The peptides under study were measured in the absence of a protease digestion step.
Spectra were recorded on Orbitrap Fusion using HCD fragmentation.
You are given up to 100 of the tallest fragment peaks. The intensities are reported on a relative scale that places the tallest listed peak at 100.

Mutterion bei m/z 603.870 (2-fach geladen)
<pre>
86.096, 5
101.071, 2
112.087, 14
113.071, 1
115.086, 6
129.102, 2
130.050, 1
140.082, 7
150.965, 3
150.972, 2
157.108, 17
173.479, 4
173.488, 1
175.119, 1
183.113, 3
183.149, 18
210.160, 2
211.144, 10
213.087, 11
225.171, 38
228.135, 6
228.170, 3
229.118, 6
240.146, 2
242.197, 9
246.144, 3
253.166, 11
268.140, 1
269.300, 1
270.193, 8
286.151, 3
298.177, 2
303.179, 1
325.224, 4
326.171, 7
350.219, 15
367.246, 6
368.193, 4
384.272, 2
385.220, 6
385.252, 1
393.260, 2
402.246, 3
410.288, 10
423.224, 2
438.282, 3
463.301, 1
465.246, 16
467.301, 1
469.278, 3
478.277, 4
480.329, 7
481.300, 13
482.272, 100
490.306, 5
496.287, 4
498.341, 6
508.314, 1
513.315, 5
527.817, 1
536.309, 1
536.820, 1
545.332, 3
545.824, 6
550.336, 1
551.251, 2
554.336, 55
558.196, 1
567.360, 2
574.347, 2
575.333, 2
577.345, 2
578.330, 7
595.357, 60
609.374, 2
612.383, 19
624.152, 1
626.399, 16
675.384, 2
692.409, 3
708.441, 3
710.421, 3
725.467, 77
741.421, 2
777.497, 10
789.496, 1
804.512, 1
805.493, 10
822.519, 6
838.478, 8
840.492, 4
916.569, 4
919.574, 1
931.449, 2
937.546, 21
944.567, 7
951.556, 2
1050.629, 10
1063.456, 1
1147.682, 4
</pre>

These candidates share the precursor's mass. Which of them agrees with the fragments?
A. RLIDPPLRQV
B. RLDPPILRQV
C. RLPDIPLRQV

(C)

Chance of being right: 99%
What each peak is:
86.10  immonium L/I
101.07  immonium Q
112.09  immonium R-NH3
183.15  internal LP-CO
211.14  internal LP
213.09  internal PD
228.14  y2-H2O+
229.12  y2-NH3+
242.20  a2+
246.14  y2+
253.17  b2-NH3+
270.19  b2+
326.17  internal LPD
350.22  b3-NH3+
367.25  b3+
385.22  y3-NH3+
402.25  y3+
423.22  internal PDIP
465.25  b4-NH3+
469.28  y8++
480.33  internal IPLR
481.30  b8++
482.27  b4+
536.31  internal PDIPL
536.82  b9-NH3++
545.33  b9++
567.36  a5+
577.35  b5-H2O+
578.33  b5-NH3+
595.36  b5+
612.38  y5+
675.38  b6-NH3+
692.41  b6+
708.44  y6-NH3+
725.47  y6+
777.50  a7+
805.49  b7+
840.49  y7+
937.55  y8+
944.57  b8-NH3+
1050.63  y9+